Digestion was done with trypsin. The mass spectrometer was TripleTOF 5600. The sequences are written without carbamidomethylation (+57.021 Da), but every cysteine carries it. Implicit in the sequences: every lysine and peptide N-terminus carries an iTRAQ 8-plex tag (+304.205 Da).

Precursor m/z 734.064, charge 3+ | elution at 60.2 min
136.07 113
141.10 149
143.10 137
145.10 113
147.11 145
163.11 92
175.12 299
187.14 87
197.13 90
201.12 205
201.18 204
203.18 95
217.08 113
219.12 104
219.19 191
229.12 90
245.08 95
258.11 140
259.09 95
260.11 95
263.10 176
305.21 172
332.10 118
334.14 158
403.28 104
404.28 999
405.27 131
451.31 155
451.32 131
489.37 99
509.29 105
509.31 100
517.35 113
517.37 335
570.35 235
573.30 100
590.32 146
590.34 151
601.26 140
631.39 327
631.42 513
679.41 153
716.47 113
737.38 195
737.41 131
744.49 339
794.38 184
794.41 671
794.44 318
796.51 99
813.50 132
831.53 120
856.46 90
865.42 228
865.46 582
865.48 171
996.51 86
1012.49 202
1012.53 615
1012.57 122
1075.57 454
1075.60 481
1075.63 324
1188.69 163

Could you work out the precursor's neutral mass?
With 1.00728 as the proton mass, (m/z − 1.00728) × 3 = 2199.170 Da.

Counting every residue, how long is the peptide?
Residues: 17.

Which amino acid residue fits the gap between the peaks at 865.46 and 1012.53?
Subtraction gives 147.07, which matches the residue mass of phenylalanine (F) (147.07).

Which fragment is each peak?
- y1, 175.12
- internal-LS, 201.12
- internal-SE, 217.08
- internal-DI, 229.12
- whole tag, 305.21
- b1, 404.28
- a2, 489.37
- b2, 517.37
- y5-NH3, 573.30
- y5, 590.32
- b3, 631.42
- y6, 737.38
- b4, 744.49
- y7, 794.41
- b5-H2O, 813.50
- b5, 831.53
- y8, 865.46
- y9, 1012.53
- b7, 1075.60
- b8, 1188.69

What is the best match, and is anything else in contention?
VINLSEDIFAGFNSTLR (firm)

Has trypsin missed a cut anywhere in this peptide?
No missed sites.

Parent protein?
1,3-beta-glucan synthase (Ahy_A04g017064, A0A445D9U5), residues 1442 to 1458 (shared; other genes: 4).

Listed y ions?
y1, y5, y6, y7, y8 and y9.

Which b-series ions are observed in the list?
b1, b2, b3, b4, b5, b7 and b8.